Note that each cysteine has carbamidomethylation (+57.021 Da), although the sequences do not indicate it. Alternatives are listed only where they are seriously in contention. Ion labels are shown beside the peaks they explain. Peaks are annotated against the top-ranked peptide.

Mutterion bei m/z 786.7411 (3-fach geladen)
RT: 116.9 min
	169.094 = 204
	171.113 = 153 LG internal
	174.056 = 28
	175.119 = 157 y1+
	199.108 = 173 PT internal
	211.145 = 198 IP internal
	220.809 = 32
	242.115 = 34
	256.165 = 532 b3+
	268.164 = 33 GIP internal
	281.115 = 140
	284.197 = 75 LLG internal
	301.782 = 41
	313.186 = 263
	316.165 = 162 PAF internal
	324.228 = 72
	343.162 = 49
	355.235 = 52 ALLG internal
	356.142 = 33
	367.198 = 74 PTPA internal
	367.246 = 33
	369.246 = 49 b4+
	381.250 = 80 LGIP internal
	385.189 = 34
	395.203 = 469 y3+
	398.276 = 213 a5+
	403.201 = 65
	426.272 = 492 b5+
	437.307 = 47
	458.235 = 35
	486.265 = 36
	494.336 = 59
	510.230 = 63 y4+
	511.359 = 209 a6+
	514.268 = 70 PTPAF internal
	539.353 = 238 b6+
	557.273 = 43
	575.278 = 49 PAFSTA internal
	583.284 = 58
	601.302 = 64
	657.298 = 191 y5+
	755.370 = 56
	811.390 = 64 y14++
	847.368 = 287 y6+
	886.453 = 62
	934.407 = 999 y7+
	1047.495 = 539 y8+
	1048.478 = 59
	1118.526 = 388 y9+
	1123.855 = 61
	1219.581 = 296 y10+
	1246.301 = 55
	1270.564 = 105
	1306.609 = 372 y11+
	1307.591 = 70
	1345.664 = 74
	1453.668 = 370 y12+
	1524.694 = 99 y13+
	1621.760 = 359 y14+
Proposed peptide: AALLGIPTPAFSTALSW(+3.99)FDGYR
Certainty: probable, 90%
Close rivals: -
Calculated monoisotopic mass: 2357.2056 Da; Precursor mass error: -1.7 ppm; Matched intensity: 80%; Bond coverage: 17 of 21; Protein: 6-phosphogluconate dehydrogenase, decarboxylating (SMACR_02832, A0A8S9A005); Protein positions: 415-436; Order taken from the database: A1-L3, P7-T8, G20-Y21

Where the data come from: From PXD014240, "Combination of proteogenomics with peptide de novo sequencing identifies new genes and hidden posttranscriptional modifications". Derived from Sordaria macrospora. Conditions of this sample: strain: R19027 (wild type); genotype: wild type; genome: PRJNA391581; material: mycelium; time: 7 days; medium: BMM liquid medium; method: trypsin digestion, pH 8. For digestion, trypsin was used.